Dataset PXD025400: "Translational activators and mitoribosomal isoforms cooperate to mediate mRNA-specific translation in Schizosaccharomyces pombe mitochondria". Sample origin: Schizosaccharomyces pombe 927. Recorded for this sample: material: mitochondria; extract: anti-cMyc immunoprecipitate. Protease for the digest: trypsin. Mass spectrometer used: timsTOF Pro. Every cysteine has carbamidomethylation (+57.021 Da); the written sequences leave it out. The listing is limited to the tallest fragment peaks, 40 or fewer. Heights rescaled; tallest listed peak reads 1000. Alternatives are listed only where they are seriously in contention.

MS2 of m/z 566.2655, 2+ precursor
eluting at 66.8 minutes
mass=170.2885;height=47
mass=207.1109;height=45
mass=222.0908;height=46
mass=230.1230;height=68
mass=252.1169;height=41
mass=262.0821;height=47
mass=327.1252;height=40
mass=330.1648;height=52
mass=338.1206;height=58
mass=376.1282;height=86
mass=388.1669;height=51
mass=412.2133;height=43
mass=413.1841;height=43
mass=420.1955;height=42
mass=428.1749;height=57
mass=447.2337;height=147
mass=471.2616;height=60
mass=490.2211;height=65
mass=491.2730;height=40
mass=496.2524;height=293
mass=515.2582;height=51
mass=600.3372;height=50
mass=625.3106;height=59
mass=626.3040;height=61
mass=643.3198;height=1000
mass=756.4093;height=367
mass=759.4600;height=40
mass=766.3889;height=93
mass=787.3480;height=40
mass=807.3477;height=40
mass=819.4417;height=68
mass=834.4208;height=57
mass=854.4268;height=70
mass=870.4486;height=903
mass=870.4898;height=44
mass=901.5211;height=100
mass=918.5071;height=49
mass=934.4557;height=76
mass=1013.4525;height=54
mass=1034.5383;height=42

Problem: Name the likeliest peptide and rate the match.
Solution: TCNIFSSFR, probability 0.99

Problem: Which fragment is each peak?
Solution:
b2: 262.0821
b3: 376.1282
internal CNI: 388.1669
y4: 496.2524
y5-H2O: 625.3106
y5: 643.3198
y6: 756.4093
y7: 870.4486
y8-NH3: 1013.4525

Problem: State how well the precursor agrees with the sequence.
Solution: The m/z should be 566.2662 in theory, so the error is -1.3 ppm.

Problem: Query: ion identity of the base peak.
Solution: The peak at m/z 643.3198 is the ion y5, which here means the last 5 residues (FSSFR), charge 1+.

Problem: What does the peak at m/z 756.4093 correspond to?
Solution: The annotation at m/z 756.4093 is y6, which stands for the last 6 residues (IFSSFR), charge 1+.

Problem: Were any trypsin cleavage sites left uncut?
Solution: No.